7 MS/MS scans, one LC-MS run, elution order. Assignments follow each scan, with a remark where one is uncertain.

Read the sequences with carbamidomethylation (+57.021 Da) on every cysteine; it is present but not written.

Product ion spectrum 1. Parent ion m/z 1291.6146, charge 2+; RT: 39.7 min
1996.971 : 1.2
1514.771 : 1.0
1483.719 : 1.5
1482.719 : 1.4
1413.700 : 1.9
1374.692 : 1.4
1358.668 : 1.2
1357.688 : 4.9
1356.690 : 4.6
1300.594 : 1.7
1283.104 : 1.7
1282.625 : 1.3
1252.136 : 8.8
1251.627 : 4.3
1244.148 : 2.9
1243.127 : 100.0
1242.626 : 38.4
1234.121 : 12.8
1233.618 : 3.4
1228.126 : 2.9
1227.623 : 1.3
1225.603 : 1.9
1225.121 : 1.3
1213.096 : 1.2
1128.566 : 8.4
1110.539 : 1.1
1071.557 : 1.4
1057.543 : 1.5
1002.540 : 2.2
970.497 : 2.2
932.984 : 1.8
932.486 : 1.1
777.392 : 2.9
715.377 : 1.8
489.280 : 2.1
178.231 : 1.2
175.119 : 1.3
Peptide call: GIYASERPKS(+79.97)LGDASPSAPESVGAR
Estimated confidence: good
Formula: C106H173N32O41P
Cleavages seen: 9 of 24
Fragment assignments: 1243.127: precursor-H3PO4++ 13C, 1242.626: precursor-H3PO4++, 1128.566: y12+, 1357.688: b13-H3PO4+ 13C, 1356.690: b13-H3PO4+, 777.392: b7+, 1002.540: b9+, 970.497: y10+, 489.280: y5+, 1413.700: y15+, 715.377: y7+, 932.984: y19-H3PO4++ 13C, 1283.104: precursor-NH3++, 1483.719: y16-H3PO4+ 13C, 1071.557: b10-H3PO4+, 1482.719: y16-H3PO4+, 175.119: y1+, 1282.625: b11+, 932.486: y19-H3PO4++, 1514.771: b15-H3PO4+

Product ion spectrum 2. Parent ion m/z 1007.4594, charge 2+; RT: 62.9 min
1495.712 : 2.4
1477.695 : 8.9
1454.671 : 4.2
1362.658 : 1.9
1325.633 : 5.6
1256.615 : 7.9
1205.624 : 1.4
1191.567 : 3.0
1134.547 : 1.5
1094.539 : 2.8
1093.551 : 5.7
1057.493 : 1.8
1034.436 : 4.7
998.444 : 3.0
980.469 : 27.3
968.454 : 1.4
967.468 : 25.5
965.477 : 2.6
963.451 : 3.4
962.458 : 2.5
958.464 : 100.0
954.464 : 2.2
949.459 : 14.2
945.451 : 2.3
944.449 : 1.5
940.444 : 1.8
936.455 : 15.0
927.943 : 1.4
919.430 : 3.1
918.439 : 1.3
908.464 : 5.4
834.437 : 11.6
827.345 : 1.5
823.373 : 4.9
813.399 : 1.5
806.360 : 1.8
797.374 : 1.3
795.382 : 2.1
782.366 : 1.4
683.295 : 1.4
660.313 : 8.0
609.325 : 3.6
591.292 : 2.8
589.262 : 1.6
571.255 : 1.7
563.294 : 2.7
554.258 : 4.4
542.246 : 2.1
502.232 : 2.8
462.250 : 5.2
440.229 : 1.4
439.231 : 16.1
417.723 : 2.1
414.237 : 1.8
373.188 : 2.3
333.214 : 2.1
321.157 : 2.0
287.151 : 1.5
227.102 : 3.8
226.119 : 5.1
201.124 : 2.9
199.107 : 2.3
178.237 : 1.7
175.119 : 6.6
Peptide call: GTFRES(+79.97)YIPTVEDTYR
Estimated confidence: good
Formula: C86H129N22O32P
Cleavages seen: 10 of 15
Fragment assignments: 958.464: precursor-H3PO4++, 980.469: y8+, 439.231: y3+, 936.455: b8-H3PO4+, 1477.695: b13-H3PO4+, 660.313: b6-H3PO4+, 1256.615: y10+, 175.119: y1+, 1093.551: y9+, 1325.633: y11-H3PO4+, 462.250: b4+, 823.373: b7-H3PO4+, 1034.436: b8+, 554.258: y4+, 1454.671: y12-H3PO4+, 963.451: y8-NH3+, 998.444: precursor-H2O++, 201.124: internal TV, 591.292: b5+, 563.294: a5+, 962.458: y8-H2O+, 199.107: internal PT, 542.246: internal PTVED, 321.157: y2-NH3+, 1362.658: b12-H3PO4+, 1134.547: b10-H3PO4+, 782.366: y6+, 683.295: y5+

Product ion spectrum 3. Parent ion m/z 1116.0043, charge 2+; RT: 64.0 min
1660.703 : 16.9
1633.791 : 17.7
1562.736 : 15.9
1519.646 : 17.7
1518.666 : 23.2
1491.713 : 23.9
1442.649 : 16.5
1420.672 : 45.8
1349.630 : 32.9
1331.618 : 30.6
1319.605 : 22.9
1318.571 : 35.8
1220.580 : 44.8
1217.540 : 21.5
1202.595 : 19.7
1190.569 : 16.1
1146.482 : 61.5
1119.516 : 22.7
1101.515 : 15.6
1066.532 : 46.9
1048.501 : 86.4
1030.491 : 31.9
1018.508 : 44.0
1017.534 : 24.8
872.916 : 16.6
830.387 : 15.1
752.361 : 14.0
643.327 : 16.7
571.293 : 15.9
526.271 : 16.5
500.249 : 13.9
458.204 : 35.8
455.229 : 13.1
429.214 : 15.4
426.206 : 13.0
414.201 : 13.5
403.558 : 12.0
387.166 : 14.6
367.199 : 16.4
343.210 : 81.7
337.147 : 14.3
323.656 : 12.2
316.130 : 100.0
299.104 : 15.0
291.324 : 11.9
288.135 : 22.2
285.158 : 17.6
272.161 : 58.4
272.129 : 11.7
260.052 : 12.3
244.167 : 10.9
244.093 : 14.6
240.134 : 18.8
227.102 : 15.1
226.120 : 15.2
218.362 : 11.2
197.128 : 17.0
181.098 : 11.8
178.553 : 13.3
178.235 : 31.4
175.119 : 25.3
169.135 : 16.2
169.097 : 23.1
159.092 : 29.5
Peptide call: WEIAAAAAETAPTSTYSS(+79.97)PAR
Estimated confidence: good
Lower-ranked matches: WEIAAAAAETAPTSTYS(+79.97)SPAR (speculative)
Too few site-determining ions to place the modification firmly.
Formula: C94H144N25O36P
Cleavages seen: 10 of 20
Fragment assignments under the best match: 316.130: b2+, 1048.501: y10-H3PO4+, 343.210: y3+, 1146.482: y10+, 1420.672: y14-H3PO4+, 1220.580: y12-H3PO4+, 1318.571: y12+, 1349.630: y13-H3PO4+, 159.092: imm. W, 175.119: y1+, 1491.713: y15-H3PO4+, 1518.666: y14+, 169.097: internal AP, 288.135: a2+, 1217.540: y11+, 1633.791: y17-H3PO4+, 285.158: internal AAAA, 1660.703: y16+, 1562.736: y16-H3PO4+, 571.293: b5+, 429.214: b3+, 500.249: b4+

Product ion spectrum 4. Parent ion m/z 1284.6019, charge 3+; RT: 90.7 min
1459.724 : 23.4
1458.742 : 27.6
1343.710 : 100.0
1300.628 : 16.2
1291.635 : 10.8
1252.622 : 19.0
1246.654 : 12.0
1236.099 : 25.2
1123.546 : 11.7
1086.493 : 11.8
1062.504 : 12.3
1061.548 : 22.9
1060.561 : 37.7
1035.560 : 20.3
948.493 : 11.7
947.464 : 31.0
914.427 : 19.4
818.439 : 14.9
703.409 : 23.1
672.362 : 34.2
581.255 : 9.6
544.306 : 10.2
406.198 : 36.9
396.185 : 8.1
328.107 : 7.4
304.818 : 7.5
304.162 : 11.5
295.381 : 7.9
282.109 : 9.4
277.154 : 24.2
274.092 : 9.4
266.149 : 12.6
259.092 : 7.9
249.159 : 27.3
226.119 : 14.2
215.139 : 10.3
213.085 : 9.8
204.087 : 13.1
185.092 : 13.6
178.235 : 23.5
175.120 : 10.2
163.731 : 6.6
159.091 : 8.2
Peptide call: YLELPPRPS(+79.97)PESSESDWETLDPSVLEDASLKER
Estimated confidence: fair
Lower-ranked matches: YLELPPRPSPES(+79.97)SESDWETLDPSVLEDASLKER (speculative); YLELPPRPSPESSES(+79.97)DWETLDPSVLEDASLKER (speculative); YLELPPRPSPESS(+79.97)ESDWETLDPSVLEDASLKER (speculative)
Too few site-determining ions to place the modification firmly.
Fragment assignments under the best match: 1343.710: y12+, 1060.561: y9+, 406.198: b3+, 672.362: y12++, 947.464: y8+, 1458.742: y13+, 249.159: a2+, 277.154: b2+, 703.409: y6+, 1035.560: b9-H3PO4+, 818.439: y7+, 185.092: internal PS, 1246.654: y11+, 304.162: y2+, 215.139: internal TL, 175.120: y1+, 213.085: internal DP, 159.091: imm. W

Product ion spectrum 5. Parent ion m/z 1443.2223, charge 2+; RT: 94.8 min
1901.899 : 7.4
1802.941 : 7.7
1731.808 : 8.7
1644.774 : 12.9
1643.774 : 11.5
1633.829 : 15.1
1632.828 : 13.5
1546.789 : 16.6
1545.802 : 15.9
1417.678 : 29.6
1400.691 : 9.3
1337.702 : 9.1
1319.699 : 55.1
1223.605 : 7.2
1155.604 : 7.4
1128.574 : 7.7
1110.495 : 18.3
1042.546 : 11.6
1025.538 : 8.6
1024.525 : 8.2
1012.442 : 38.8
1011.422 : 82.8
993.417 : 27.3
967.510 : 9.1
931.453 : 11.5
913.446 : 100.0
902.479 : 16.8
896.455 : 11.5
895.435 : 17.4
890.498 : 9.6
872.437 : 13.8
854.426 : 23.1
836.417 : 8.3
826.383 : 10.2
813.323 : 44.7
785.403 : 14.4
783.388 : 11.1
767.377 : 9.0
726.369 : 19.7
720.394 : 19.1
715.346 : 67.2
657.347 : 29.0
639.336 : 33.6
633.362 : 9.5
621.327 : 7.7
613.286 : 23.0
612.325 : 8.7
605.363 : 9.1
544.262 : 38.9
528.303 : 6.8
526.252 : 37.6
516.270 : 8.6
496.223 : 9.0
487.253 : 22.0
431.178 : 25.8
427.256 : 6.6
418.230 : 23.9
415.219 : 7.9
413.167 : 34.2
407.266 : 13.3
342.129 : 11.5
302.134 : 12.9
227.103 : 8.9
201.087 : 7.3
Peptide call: ETEALLQSIGISPEPPLVPTPMS(+79.97)PSSK
Estimated confidence: firm
Formula: C124H206N29O45PS
Cleavages seen: 12 of 26
Fragment assignments: 913.446: y9-H3PO4+, 1011.422: y9+, 715.346: y7-H3PO4+, 1319.699: y13-H3PO4+, 813.323: y7+, 544.262: b5+, 526.252: b5-H2O+, 413.167: b4-H2O+, 639.336: b6-H2O+, 1417.678: y13+, 657.347: b6+, 993.417: y9-H2O+, 431.178: b4+, 418.230: y4+, 854.426: b8-H2O+, 487.253: y5-H3PO4+, 1110.495: y10+, 1545.802: y15-H3PO4+, 1633.829: y16-H3PO4+ 13C, 785.403: b7+, 872.437: b8+, 1632.828: y16-H3PO4+, 407.266: internal PPLV, 302.134: internal TEA, 1644.774: y15+ 13C, 1042.546: b10+, 1643.774: y15+, 342.129: b3-H2O+, 633.362: internal PEPPLV, 967.510: b9-H2O+, 605.363: internal PPLVPT, 227.103: internal PE, 516.270: a5+, 1024.525: b10-H2O+, 415.219: internal TEAL, 1802.941: y18-H3PO4+, 201.087: internal EA, 427.256: internal EALL

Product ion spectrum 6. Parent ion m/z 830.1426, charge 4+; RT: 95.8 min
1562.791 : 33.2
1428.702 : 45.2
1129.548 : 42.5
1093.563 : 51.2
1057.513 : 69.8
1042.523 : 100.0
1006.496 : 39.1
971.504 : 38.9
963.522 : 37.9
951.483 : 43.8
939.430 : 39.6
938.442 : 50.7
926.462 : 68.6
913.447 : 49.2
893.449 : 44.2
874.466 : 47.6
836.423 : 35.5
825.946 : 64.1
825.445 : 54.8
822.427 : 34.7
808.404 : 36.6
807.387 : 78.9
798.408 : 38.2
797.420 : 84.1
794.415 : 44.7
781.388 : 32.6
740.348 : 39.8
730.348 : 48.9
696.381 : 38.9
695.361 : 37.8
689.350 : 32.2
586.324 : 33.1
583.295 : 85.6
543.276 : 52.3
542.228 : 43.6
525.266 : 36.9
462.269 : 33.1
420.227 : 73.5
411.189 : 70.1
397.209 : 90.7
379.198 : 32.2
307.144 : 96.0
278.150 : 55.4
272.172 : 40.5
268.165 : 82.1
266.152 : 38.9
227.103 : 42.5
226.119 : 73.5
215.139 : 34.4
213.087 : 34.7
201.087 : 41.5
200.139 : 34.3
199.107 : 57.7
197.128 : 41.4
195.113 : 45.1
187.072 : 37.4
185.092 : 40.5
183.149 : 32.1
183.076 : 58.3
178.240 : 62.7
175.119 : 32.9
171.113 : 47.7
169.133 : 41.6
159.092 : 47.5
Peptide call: (+42.01)-SALT(+79.97)PPTDMPTPTTDKITQAAMETIYLCK
Estimated confidence: good
Formula: C140H230N33O51PS3
Cleavages seen: 10 of 28
Fragment assignments: 1042.523: y18++, 307.144: y2+, 397.209: b4-H3PO4+, 583.295: y4+, 797.420: y6+, 807.387: b8-H3PO4+, 420.227: y3+, 411.189: internal PPTD, 1057.513: y8+, 926.462: y7+, 183.076: b2-H2O+, 543.276: internal PTTDK, 938.442: b9-H3PO4+, 1428.702: y12+, 542.228: internal PPTDM, 201.087: b2+, 696.381: y5+, 695.361: y18+++

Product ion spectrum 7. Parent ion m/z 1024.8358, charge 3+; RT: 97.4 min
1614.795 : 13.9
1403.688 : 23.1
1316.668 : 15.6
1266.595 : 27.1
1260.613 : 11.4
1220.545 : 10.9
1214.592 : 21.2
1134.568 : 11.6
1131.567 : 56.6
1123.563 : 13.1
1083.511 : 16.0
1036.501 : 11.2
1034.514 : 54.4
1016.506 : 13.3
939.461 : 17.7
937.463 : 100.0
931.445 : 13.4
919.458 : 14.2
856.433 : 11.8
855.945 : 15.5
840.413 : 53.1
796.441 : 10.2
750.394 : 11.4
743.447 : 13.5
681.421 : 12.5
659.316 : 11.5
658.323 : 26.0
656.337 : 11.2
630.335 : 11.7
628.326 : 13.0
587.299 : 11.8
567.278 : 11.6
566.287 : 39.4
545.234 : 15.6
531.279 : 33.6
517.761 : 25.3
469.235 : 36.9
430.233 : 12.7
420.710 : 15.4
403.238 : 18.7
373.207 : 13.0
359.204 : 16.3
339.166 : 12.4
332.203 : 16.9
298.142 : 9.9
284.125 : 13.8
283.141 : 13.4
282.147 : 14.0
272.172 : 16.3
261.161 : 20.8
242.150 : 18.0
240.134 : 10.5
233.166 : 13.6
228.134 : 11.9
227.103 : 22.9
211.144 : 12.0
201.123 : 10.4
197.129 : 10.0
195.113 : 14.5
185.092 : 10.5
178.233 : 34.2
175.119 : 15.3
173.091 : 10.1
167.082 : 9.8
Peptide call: FLAAVQLPEGFNLLCST(+79.97)PPPPPDTGPEK
Estimated confidence: tentative
Lower-ranked matches: FLAAVQLPEGFNLLCS(+79.97)TPPPPPDTGPEK (tentative)
Too few site-determining ions to place the modification firmly.
Fragment assignments under the best match: 937.463: y9+, 1131.567: y11+, 1034.514: y10+, 840.413: y8+, 566.287: y11++, 469.235: y9++, 531.279: y5+, 658.323: internal PEGFNL, 517.761: y10++, 227.103: internal PE, 1214.592: y12-H3PO4+, 261.161: b2+, 403.238: b4+, 242.150: internal QL, 332.203: b3+, 545.234: internal PEGFN, 420.710: y8++, 195.113: internal PP, 919.458: y9-H2O+, 284.125: internal PEG, 233.166: a2+, 743.447: b7+, 1016.506: y10-H2O+, 373.207: y3+, 430.233: y4+, 211.144: internal LP, 228.134: internal VQ

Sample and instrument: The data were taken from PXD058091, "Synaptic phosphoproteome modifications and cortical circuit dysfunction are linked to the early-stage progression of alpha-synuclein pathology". The biological material was derived from Mus musculus. The sample: strain: C57; material: sensorimotor cortex homogenate; treatment: monomeric alpha-synuclein (control); time: 3 months post-injection; extract: phosphopeptide enrichment (PolyMAC). The digest was prepared with trypsin. The measurements used Orbitrap Fusion Lumos as the mass spectrometer and HCD for fragmentation.